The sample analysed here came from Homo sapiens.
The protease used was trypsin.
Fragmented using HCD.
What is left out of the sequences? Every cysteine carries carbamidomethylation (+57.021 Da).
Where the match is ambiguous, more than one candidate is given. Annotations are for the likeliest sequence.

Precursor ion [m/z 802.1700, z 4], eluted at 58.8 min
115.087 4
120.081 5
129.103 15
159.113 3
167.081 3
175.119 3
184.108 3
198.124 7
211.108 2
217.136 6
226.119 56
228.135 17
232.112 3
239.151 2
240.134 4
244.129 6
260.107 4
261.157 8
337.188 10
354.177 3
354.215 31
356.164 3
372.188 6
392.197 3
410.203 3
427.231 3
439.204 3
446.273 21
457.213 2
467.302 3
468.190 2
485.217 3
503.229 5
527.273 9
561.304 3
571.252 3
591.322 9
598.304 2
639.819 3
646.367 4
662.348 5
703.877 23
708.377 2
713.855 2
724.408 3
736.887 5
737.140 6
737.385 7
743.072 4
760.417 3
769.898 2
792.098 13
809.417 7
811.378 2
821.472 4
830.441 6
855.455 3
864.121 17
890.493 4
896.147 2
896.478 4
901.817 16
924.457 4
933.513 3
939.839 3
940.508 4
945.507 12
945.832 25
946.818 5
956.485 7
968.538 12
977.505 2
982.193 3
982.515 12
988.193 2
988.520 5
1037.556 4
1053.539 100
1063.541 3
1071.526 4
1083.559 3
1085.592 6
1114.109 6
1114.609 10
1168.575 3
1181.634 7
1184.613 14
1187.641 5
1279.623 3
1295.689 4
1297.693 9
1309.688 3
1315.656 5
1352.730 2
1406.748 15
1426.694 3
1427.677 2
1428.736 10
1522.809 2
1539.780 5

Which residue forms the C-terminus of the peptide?
The residue is arginine (R).

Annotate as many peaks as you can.
120.081 is immonium F; 175.119 is y1; 226.119 is b3-H2O; 228.135 is internal-VQ; 232.112 is internal-QM-CO; 244.129 is b3; 260.107 is internal-QM; 354.177 is b4-H2O; 354.215 is internal-PQK; 372.188 is b4; 392.197 is internal-PFF; 446.273 is y4; 467.302 is internal-LPQK; 485.217 is b5-H2O; 503.229 is b5; 527.273 is y9^2; 561.304 is y5; 591.322 is y10^2; 598.304 is b6-H2O; 662.348 is y6; 703.877 is y12^2; 743.072 is y20^3; 760.417 is y13^2; 792.098 is y21^3; 809.417 is y7; 830.441 is y22^3; 864.121 is y23^3; 890.493 is y15^2; 901.817 is y24^3; 945.507 is y25^3; 956.485 is y8; 968.538 is y17^2; 988.193 is y26^3; 988.520 is y26^3+i; 1053.539 is y9; 1085.592 is y19^2; 1114.109 is y20^2; 1114.609 is y20^2+i; 1181.634 is y10; 1187.641 is y21^2; 1295.689 is y23^2; 1309.688 is y11; 1406.748 is y12; 1426.694 is b14; 1539.780 is b15

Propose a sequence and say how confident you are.
GSVQMLTDFGPHGVLFLPQKPFFTDGTLR, almost certain

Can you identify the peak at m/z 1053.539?
The peak at m/z 1053.539 is y9: the last 9 residues (PFFTDGTLR), charge 1+.

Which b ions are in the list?
b3, b4, b5, b14 and b15.

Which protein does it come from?
Lysosomal cobalamin transporter ABCD4 (ABCD4, O14678), residues 443 to 471.